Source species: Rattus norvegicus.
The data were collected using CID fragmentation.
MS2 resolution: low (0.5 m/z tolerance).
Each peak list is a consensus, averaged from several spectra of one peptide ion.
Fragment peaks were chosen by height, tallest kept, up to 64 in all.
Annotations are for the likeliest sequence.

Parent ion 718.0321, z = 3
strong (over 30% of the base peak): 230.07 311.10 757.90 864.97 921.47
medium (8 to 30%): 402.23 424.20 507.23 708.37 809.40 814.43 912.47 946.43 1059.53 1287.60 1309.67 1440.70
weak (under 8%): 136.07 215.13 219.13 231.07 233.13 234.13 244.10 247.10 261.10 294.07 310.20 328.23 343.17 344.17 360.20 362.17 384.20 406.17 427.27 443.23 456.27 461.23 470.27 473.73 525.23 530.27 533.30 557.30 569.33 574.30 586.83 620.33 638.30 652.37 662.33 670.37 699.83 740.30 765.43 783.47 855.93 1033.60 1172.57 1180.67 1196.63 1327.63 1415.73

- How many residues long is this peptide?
  Peptide length = 18 residues.

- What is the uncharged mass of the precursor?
  2151.074 Da, from (m/z − 1.00728) × 3.

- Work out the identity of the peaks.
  [(234.13, "y2"), (402.23, "y4"), (533.30, "y5"), (662.33, "y6"), (809.40, "y7"), (946.43, "y8"), (473.73, "y8^2"), (1059.53, "y9"), (530.27, "y9^2"), (1172.57, "y10"), (586.83, "y10^2"), (1287.60, "y11"), (1415.73, "y12"), (708.37, "y12^2"), (757.90, "y13^2"), (814.43, "y14^2"), (864.97, "y15^2"), (921.47, "y16^2"), (311.10, "b2"), (424.20, "b3"), (525.23, "b4"), (638.30, "b5"), (855.93, "y15-H2O^2"), (912.47, "y16-H2O^2"), (507.23, "b4-H2O"), (620.33, "b5-H2O")]

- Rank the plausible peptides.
  YM[Oxidation]LTIVQDILHFEMPASK (prob. 0.99)

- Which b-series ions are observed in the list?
  b2, b3, b4 and b5.

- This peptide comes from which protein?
  Microsomal triglyceride transfer protein large subunit (Mttp, D4A1W8), residues 574 to 591.